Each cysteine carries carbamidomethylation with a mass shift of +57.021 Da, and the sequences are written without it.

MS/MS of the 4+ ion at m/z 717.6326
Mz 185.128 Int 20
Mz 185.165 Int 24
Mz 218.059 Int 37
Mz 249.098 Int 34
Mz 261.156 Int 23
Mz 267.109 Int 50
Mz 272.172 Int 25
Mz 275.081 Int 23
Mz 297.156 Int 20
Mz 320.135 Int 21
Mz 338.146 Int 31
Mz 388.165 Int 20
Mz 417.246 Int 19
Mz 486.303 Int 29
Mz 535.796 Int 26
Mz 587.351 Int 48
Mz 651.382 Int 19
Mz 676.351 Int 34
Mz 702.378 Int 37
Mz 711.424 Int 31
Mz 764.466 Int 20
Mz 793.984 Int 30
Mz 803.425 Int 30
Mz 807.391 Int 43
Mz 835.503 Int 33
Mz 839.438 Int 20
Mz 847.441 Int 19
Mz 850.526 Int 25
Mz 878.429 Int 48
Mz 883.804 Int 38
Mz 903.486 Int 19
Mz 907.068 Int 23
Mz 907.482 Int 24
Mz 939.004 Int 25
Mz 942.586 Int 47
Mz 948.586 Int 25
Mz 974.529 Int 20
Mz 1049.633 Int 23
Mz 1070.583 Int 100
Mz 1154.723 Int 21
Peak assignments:
mz,ion
676.351,y6+
807.391,y7+ +M
878.429,y8+ +A
883.804,y24+++
907.482,y25+++ +A
847.441,b8+
839.438,b15++
903.486,b16++ +K
939.004,b17++ +A
Suggested sequence: FASTRVGQFVIERADKALAMIEDTAK
Confidence: probable, 90%
Also possible: nothing close
Modifications: none; Molecular formula: C126H207N35O39S; Error: +0.1 ppm; Matched intensity: 22%; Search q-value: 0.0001; Observed mass: 2866.501 Da

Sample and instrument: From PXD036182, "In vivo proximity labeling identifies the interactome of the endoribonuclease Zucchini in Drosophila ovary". The sample derives from Drosophila melanogaster. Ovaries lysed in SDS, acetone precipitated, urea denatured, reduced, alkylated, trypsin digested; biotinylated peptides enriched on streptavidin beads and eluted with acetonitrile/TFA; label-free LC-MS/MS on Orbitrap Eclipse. Experimental condition: material: ovary; genotype: transgenic Zucchini-TurboID; treatment: bait: Zucchini-TurboID; extract: streptavidin-enriched biotinylated peptides. The enzyme used for digestion was trypsin. Instrument and fragmentation method: Orbitrap Eclipse, HCD.